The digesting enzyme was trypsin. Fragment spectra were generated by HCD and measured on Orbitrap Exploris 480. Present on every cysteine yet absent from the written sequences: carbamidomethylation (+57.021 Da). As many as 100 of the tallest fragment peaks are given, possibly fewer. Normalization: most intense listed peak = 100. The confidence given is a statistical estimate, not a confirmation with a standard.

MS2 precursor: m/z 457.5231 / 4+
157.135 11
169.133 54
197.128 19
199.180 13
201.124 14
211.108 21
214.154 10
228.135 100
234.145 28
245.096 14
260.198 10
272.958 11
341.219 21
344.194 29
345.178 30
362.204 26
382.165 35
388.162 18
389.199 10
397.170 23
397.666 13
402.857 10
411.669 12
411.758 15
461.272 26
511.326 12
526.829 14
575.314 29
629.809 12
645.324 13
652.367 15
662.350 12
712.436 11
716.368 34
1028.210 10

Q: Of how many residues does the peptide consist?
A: A total of 16 residues.

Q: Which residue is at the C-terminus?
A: K (lysine).

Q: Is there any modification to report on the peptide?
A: No, there is none to report.

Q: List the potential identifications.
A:
1) VQIINKKLDLSNVQSK (prob. 0.99)

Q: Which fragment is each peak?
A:
ion	m/z
y2	234.145
y3	362.204
y4	461.272
y5	575.314
y6	662.350
b2	228.135
b3	341.219
b9(2+)	526.829
y3-H2O	344.194
y3-NH3	345.178
y6-NH3	645.324
b2-NH3	211.108
internal-LS	201.124

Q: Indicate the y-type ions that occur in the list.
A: y2, y3, y4, y5 and y6.

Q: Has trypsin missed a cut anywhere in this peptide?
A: Count: 2. Location: after K6 and K7.

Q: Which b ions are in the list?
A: b2, b3 and b9.